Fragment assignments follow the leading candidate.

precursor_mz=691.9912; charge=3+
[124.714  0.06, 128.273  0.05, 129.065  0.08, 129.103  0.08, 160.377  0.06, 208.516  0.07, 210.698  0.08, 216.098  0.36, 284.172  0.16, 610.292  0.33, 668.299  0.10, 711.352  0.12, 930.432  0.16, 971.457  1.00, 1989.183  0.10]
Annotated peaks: y2 at 284.172, y5 at 610.292, y8 at 971.457, b2 at 216.098, y1-H2O at 129.103
Best hit: TNTNNTTNNKPYTPNDHK
Assignment confidence: 0.90
Also possible: none
Elemental formula: C85H132N28O33 | Calculated mass: 2072.9512 Da | Precursor error: +0.3 ppm | Intensity explained: 69% | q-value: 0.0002 | Source protein: Uncharacterized protein LOC113508424 isoform X1 (LOC113508424, A0A7E5X4B8) | Location: 936-953 | Taxon: Trichoplusia ni | Neutral mass: 2072.952 Da

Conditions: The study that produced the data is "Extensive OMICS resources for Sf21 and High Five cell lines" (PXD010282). Species listed for the study: Spodoptera frugiperda and Trichoplusia ni. Recorded for this sample: strain: High Five; material: cells; extract: tryptic peptides, high pH reversed-phase prefractionated; method: MaxQuant Andromeda peak list, HCD FTMS. Protease: trypsin. The software merged each recognised isotope cluster into one peak at charge 1.